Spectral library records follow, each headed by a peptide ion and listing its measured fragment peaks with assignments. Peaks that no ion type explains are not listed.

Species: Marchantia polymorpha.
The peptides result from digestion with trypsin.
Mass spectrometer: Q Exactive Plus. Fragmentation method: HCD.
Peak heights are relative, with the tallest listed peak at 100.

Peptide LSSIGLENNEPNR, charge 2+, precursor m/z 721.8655
-----
1242.6022: 12 y11
1155.5770: 10 y10
1042.4893: 100 y9
1025.4556: 8 y9-NH3
985.4652: 20 y8
872.3839: 39 y7
855.3512: 4 y7-NH3
854.3729: 3 y7-H2O
743.3409: 22 y6
629.2964: 7 y5
578.2894: 4 y10 2+
515.2582: 8 y4
458.2588: 3 b5
440.2505: 5 b5-H2O
386.2134: 32 y3
383.2267: 7 b4-H2O
369.1860: 4 y3-NH3
345.1758: 4 internal SSIG
288.1544: 11 b3
270.1442: 43 b3-H2O
258.1449: 5 internal SIG
240.1336: 3 internal SIG-H2O
201.1233: 14 b2
183.1126: 6 b2-H2O
175.1187: 5 y1
173.1282: 24 a2
171.1121: 3 internal IG
-----
How sure: secure

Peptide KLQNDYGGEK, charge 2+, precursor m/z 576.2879
-----
1023.4713: 41 y9
1006.4484: 5 y9-NH3
1005.4575: 12 b9
910.3874: 30 y8
893.3629: 19 y8-NH3
892.3818: 7 y8-H2O
782.3284: 37 y7
668.2851: 6 y6
599.3138: 10 b5
567.7745: 26 parent-NH3 2+
567.2834: 6 parent-H2O 2+
553.2589: 26 y5
390.1971: 14 y4
370.2442: 5 b3
333.1751: 5 y3
242.1856: 8 b2
147.1123: 24 y1
130.0859: 13 y1-NH3
129.1020: 100 y1-H2O
102.0551: 5 E immonium
101.1078: 8 a1
-----
How sure: secure

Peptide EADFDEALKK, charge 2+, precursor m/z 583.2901
-----
965.4899: 48 y8
850.4598: 46 y7
703.3981: 62 y6
588.3701: 28 y5
574.2832: 95 parent-H2O 2+
560.1984: 17 b5-H2O
483.2498: 24 y8 2+
459.3278: 22 y4
425.7368: 29 y7 2+
388.2893: 17 y3
316.1129: 34 b3
298.1028: 33 b3-H2O
275.2078: 39 y2
257.1956: 11 y2-H2O
201.0863: 15 b2
183.0765: 36 b2-H2O
173.0920: 44 a2
147.1125: 61 y1
130.0861: 30 y1-NH3
129.1021: 77 y1-H2O
120.0809: 100 F immonium
102.0552: 22 a1
-----
How sure: secure

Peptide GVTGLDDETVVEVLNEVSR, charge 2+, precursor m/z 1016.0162
-----
1603.7758: 50 y14
1488.7471: 27 y13
1373.7177: 20 y12
1244.6804: 55 y11
1143.6323: 44 y10
1044.5656: 100 y9
969.4543: 13 b10-H2O
945.4969: 70 y8
888.3870: 8 b9
870.3759: 9 b9-H2O
816.4532: 34 y7
793.3834: 12 y14-H2O 2+
769.3314: 7 b8-H2O
717.3876: 48 y6
658.3010: 7 b7
604.3037: 32 y5
490.2602: 8 y4
428.2490: 14 b5
400.2540: 18 a5
387.1868: 18 internal TGLD
361.2174: 12 y3
315.1661: 10 b4
297.1550: 16 b4-H2O
272.1597: 7 internal TGL
262.1504: 19 y2
258.1435: 8 b3
175.1181: 12 y1
157.0964: 11 b2
129.1020: 11 a2
-----
How sure: secure

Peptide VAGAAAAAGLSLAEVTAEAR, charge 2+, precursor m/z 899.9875
-----
1500.8011: 13 y16
1429.7610: 30 y15
1358.7229: 50 y14
1287.6855: 71 y13
1216.6487: 100 y12
1159.6270: 25 y11
1046.5431: 73 y10
959.5125: 27 y9
846.4279: 36 y8
775.3907: 18 y7
753.4225: 9 b10
646.3488: 12 y6
640.3394: 11 b9
583.3181: 17 b8
547.2814: 17 y5
512.2808: 33 b7
446.2349: 7 y4
441.2440: 34 b6
370.2071: 20 b5
342.2111: 12 a5
299.1698: 16 b4
246.1550: 14 y2
228.1333: 14 b3
214.1174: 8 internal AAA
200.1020: 9 internal AGA
175.1156: 8 y1
-----
How sure: secure